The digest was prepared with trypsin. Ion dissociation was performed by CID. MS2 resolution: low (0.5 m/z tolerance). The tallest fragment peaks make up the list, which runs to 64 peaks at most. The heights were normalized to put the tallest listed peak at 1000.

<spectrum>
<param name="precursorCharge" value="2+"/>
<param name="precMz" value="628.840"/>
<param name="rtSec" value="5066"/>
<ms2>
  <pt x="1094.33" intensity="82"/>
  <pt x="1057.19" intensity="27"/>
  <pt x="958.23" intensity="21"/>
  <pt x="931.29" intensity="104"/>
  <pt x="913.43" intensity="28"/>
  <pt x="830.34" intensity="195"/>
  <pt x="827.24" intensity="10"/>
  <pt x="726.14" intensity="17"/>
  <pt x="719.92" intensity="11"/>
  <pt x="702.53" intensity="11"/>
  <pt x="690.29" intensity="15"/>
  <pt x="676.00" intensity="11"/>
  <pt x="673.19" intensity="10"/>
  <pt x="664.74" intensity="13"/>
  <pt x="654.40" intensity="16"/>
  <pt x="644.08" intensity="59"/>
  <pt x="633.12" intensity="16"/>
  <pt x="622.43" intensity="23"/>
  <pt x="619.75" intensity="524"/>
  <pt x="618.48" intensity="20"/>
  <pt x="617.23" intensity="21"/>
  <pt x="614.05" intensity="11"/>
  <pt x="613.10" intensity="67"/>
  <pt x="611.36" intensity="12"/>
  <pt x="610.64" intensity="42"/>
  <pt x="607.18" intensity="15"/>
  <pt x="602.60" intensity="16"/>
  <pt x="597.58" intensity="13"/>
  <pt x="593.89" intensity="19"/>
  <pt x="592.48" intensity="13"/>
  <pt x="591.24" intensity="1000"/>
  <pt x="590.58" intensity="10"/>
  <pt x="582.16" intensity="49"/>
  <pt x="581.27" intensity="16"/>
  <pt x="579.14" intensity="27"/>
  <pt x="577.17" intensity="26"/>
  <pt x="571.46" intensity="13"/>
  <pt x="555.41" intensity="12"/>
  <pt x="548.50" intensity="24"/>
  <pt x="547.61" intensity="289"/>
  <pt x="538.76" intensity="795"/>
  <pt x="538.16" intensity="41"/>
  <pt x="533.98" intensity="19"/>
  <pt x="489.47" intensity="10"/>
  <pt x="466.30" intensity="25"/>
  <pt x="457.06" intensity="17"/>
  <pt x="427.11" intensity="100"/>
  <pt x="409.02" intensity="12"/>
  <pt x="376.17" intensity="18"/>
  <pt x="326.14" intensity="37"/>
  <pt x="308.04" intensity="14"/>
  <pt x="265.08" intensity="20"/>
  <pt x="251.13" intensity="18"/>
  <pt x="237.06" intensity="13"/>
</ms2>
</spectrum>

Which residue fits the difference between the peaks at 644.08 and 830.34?
The separation is 186.26, consistent with tryptophan (W) at residue mass 186.08.

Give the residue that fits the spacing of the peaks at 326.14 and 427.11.
Between the peaks lies a gap of 100.97, matching threonine (T), for which the residue mass is 101.05.

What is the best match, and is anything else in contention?
- [TMT6plex]-TVTLWTYSG [0.99]

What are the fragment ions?
619.75  precursor-18(2+)
830.34  b5
931.29  b6
427.11  y4
1094.33  b7
613.10  y5
644.08  b4
326.14  y3
913.43  b6-18
614.05  y5+i

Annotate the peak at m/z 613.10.
m/z 613.10 is identified as y5, representing the last 5 residues (WTYSG), charge 1+.

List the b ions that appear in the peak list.
b4, b5, b6 and b7.

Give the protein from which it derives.
WD repeat-containing protein 47 (Wdr47, Q8CGF6), residues 912 to 920.

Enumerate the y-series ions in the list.
y3, y4 and y5.